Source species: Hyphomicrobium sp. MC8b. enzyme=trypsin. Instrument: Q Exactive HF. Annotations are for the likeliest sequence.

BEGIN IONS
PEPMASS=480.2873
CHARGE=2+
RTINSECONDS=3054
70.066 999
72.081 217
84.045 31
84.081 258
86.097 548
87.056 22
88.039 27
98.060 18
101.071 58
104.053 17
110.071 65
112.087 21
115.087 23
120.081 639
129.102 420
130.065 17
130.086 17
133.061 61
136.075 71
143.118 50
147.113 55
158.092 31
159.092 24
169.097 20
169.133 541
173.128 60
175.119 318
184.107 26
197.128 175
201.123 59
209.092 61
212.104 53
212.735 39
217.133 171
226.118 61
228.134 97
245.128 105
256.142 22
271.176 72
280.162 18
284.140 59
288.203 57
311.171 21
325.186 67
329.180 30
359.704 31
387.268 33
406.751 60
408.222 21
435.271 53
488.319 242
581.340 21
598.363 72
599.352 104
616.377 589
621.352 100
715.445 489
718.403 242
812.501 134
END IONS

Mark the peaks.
{"70.066": "immonium P", "120.081": "immonium F", "616.377": "y5+", "86.097": "immonium L/I", "169.133": "PV-CO internal", "715.445": "y6+", "175.119": "y1+", "488.319": "y4+", "72.081": "immonium V", "197.128": "PV internal", "217.133": "a2+", "812.501": "y7+", "245.128": "b2+", "599.352": "y5-NH3+", "228.134": "VQ internal", "598.363": "y5-H2O+", "271.176": "y2-NH3+", "325.186": "PVQ internal", "173.128": "TV-CO internal", "406.751": "y7++", "201.123": "TV internal", "101.071": "immonium Q", "288.203": "y2+", "387.268": "y3+", "84.045": "immonium Q-NH3", "158.092": "y1-NH3+", "329.180": "VQT internal", "311.171": "VQT-H2O internal", "112.087": "immonium R-NH3"}

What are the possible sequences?
FPVQTVLR
Chance of being right: 99%
Close rivals: n/a

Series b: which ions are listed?
b2.

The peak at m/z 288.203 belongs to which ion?
The peak at m/z 288.203 is y2+: the last 2 residues (LR), charge 1+.